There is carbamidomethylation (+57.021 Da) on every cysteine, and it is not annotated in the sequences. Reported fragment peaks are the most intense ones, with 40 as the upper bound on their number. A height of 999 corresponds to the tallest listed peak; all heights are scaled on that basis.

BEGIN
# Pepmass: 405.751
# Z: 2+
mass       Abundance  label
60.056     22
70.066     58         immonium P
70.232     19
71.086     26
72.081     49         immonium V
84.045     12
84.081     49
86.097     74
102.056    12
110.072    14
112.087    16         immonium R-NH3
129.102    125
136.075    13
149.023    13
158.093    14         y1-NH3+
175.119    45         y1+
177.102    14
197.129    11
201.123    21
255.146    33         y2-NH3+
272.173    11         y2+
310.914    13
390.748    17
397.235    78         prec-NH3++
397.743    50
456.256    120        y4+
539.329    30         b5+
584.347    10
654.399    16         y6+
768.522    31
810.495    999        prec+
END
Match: RVVPSPR - highly likely
Molecular formula: C35H63N13O9
Calculated monoisotopic mass: 809.4872 Da
Bond coverage: 4 of 6
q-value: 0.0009
Species: Pseudomonas aeruginosa

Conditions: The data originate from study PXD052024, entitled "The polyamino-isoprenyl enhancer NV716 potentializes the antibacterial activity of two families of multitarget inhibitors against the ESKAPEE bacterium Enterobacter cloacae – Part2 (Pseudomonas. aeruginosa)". Sample species: Pseudomonas aeruginosa BWHPSA046. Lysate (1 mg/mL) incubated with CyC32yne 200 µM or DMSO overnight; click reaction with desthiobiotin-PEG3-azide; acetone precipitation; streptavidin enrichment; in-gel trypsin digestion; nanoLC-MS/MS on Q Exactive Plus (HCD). Recorded for this sample: strain: PAO1; material: total cell lysate; extract: streptavidin enrichment of desthiobiotin-clicked proteins. Proteolytic enzyme: trypsin. The data come from Q Exactive Plus. Multiply charged fragments may be listed at their singly charged m/z, since the data were charge-deconvoluted.